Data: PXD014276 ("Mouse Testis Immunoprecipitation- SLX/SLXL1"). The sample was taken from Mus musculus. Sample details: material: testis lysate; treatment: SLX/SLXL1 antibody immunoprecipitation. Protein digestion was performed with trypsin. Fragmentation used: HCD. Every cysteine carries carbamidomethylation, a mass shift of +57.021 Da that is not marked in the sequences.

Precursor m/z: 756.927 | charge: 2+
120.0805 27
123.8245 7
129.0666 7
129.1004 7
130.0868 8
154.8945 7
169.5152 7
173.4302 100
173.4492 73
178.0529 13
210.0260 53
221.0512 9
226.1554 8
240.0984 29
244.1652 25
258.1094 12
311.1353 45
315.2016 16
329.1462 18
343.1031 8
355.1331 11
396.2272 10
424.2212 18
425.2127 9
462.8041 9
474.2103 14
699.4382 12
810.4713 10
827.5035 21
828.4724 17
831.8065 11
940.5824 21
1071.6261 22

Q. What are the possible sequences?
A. EQALMIQTLGLAPK (0.99)

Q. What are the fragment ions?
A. y2 at 244.1652, y3 at 315.2016, y7 at 699.4382, y8 at 827.5035, y9 at 940.5824, y10 at 1071.6261, b2 at 258.1094, b3 at 329.1462, y1-NH3 at 130.0868, y2-H2O at 226.1554, y8-NH3 at 810.4713, b2-H2O at 240.0984, b3-H2O at 311.1353, b4-H2O at 424.2212

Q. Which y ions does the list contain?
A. y2, y3, y7, y8, y9 and y10.

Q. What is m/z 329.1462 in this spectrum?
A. Ion: b3. m/z: 329.1462. Corresponds to the first 3 residues (EQA), charge 1+.